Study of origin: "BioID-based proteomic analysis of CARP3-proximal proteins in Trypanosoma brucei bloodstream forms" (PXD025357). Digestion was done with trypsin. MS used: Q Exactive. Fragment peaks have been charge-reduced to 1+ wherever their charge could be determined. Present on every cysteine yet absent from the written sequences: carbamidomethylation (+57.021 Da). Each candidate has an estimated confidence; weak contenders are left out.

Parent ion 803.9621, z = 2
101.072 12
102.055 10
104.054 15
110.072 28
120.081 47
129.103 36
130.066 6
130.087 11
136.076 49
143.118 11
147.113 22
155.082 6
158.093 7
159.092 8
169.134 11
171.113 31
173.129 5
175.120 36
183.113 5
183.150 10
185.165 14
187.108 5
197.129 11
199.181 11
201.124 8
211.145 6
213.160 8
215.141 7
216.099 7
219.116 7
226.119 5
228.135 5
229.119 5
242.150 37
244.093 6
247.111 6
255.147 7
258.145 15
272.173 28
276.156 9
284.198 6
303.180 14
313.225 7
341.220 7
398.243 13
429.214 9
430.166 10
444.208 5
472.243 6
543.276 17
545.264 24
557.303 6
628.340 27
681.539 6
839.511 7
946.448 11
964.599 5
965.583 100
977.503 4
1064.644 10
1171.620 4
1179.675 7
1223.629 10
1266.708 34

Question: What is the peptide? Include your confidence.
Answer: VAAVSDVPVLVGVQ[Deamidated]PR
Match confidence: good

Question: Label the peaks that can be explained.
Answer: 143.118: a2, 158.093: y1-NH3, 171.113: b2, 175.120: y1, 242.150: b3, 255.147: y2-NH3, 258.145: internal AVS, 272.173: y2, 313.225: a4, 341.220: b4, 543.276: b6, 557.303: y5, 965.583: y9, 1064.644: y10, 1179.675: y11, 1266.708: y12